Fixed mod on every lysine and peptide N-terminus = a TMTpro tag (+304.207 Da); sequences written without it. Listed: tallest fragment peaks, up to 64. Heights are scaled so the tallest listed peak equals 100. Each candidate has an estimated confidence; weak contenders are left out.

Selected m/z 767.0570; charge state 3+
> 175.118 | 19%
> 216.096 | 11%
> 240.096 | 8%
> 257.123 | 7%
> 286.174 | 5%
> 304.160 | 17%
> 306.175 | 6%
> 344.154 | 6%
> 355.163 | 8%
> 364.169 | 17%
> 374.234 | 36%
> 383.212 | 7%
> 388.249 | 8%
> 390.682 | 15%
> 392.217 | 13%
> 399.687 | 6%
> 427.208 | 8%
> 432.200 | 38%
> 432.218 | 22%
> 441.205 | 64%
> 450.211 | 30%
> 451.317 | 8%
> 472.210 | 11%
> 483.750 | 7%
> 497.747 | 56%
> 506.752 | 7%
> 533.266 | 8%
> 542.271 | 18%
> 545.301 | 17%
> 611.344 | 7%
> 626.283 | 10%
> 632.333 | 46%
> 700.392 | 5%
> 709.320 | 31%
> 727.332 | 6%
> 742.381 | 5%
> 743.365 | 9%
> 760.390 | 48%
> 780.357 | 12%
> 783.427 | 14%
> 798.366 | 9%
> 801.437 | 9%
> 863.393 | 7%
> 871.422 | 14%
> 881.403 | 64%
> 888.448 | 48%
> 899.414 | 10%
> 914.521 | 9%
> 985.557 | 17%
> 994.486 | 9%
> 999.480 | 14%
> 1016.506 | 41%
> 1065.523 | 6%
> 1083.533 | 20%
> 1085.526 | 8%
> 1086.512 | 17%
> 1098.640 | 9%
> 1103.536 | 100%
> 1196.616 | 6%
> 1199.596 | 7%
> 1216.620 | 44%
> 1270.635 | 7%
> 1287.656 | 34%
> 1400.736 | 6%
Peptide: S[Phospho]PGTATLALSQQQSLQER
Est. probability: 0.99
Mods: phosphorylation on S1
Calculated monoisotopic mass: 2298.1541 Da
Precursor error: -2.2 ppm
Matched intensity: 67%
Observed mass: 2298.149 Da
Order not fixed by the main ion series: P2-G3
Marked peaks: 175.118 y1; 304.160 y2; 432.218 y3; 545.301 y4; 632.333 y5; 760.390 y6; 888.448 y7; 1016.506 y8; 1103.536 y9; 1216.620 y10; 1287.656 y11; 1400.736 y12; 472.210 b1; 626.283 b3; 727.332 b4; 798.366 b5; 899.414 b6; 1083.533 b8; 1196.616 b9; 742.381 y6-H2O; 743.365 y6-NH3; 871.422 y7-NH3; 999.480 y8-NH3; 1085.526 y9-H2O; 1086.512 y9-NH3; 1199.596 y10-NH3; 1270.635 y11-NH3; 709.320 b4-H2O; 700.392 b5-H3PO4; 780.357 b5-H2O; 801.437 b6-H3PO4; 881.403 b6-H2O; 914.521 b7-H3PO4; 994.486 b7-H2O; 985.557 b8-H3PO4; 1065.523 b8-H2O; 1098.640 b9-H3PO4; 216.096 int(SQ); 257.123 int(QQ); 286.174 int(ATL); 344.154 int(SQQ)

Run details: The sample: fraction: 7. Peptides were produced with trypsin as the protease. Fragmentation technique: HCD.